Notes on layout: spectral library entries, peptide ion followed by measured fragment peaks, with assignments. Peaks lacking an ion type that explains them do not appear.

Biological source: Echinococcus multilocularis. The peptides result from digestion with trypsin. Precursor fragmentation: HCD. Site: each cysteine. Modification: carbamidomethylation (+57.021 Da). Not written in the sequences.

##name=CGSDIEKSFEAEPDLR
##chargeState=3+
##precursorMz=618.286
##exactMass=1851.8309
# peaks
1063.5043;17 [y9]
976.4801;13 [y8]
829.4066;14 [y7]
811.3928;3 [y7-H2O]
700.3583;19 [y6]
662.2435;5 [b6]
629.3218;8 [y5]
596.3073;3 [y10^2]
500.2831;32 [y4]
483.2587;4 [y4-NH3]
439.1964;3 [b8^2]
420.1183;9 [b4]
402.1071;6 [b4-H2O]
305.0924;7 [b3]
288.2030;100 [y2]
271.1752;4 [y2-NH3]
250.6452;8 [y4^2]
218.0593;11 [b2]
190.0643;7 [a2]
175.1192;34 [y1]
158.0925;5 [y1-NH3]
133.0432;18 [a1]
Confidence: 99%

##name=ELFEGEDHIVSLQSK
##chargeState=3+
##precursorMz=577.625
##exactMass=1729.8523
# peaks
1026.5454;2 [y9]
911.5324;2 [y8]
774.4697;10 [y7]
745.3672;5 [y13^2+i]
744.8678;5 [y13^2]
671.3310;7 [y12^2]
662.8271;5 [y12-NH3^2]
661.3878;20 [y6]
606.8143;19 [y11^2]
598.3082;3 [y11-H2O^2+i]
597.8090;2 [y11-H2O^2]
562.3193;14 [y5]
513.7822;5 [y9^2]
475.2823;3 [y4]
456.2674;6 [y8^2]
372.1872;2 [b3-H2O]
366.1765;2 [internal-DHI]
362.2034;5 [y3]
345.1764;6 [y3-NH3]
344.1940;6 [y3-H2O]
329.1824;3 [internal-SLQ]
277.1188;12 [internal-FE]
253.0933;4 [internal-DH]
249.1234;11 [internal-FE-CO]
243.1333;6 [b2]
234.1446;19 [y2]
225.1230;6 [b2-H2O]
225.0997;2 [internal-DH-CO]
216.1371;6 [y2-H2O]
215.1390;39 [a2]
201.1247;2 [internal-SL]
187.1078;2 [internal-VS]
187.0716;2 [internal-EG]
159.0762;2 [internal-EG-CO]
147.1127;12 [y1]
130.0864;6 [y1-NH3]
129.1025;14 [y1-H2O]
120.0810;100 [imm F]
Confidence: 99%

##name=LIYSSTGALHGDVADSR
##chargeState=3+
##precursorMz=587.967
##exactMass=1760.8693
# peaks
1097.5310;9 [y11]
1040.5032;5 [y10]
969.4760;13 [y9]
856.3899;35 [y8]
768.3575;10 [y15^2]
719.3307;37 [y7]
686.8270;10 [y14^2]
662.3112;9 [y6]
643.3090;8 [y13^2]
599.7913;7 [y12^2]
549.2651;5 [y11^2]
547.2858;17 [y5]
448.2138;5 [y4]
428.6988;16 [y8^2]
377.1758;4 [y3]
262.1508;100 [y2]
251.1030;6 [internal-YS]
245.1244;5 [y2-NH3]
233.0922;6 [internal-YS-H2O]
230.1140;5 [internal-TGA]
227.1752;26 [b2]
223.1075;9 [internal-YS-CO]
216.0976;5 [y4-NH3^2]
199.1805;95 [a2]
175.1190;57 [y1]
171.1132;6 [internal-VA]
158.0902;7 [y1-NH3]
136.0757;49 [imm Y]
129.0654;5 [internal-GA]
Confidence: 99%

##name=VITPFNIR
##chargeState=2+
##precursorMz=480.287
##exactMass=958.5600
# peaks
747.4142;17 [y6]
646.3670;24 [y5]
629.3431;2 [y5-NH3]
549.3156;10 [y4]
472.2538;4 [internal-PFNI]
402.2452;5 [y3]
385.2199;2 [y3-NH3]
374.2152;2 [y6^2]
323.6869;13 [y5^2]
314.2085;2 [b3]
288.2015;3 [y2]
271.1786;2 [y2-NH3]
245.1286;4 [internal-PF]
228.1347;2 [internal-NI]
217.1349;4 [internal-PF-CO]
215.1391;4 [internal-IT]
213.1599;24 [b2]
200.1398;3 [internal-NI-CO]
199.1073;3 [internal-TP]
197.1289;2 [internal-IT-H2O]
187.1437;3 [internal-IT-CO]
185.1650;51 [a2]
181.0981;2 [internal-TP-H2O]
175.1192;18 [y1]
171.1126;5 [internal-TP-CO]
158.0925;3 [y1-NH3]
120.0811;33 [imm F]
112.0874;3 [imm R-NH3]
87.0560;4 [imm N]
86.0971;100 [imm L/I]
74.0607;4 [imm T]
72.0816;47 [imm V]
70.0660;28 [imm P]
Confidence: 99%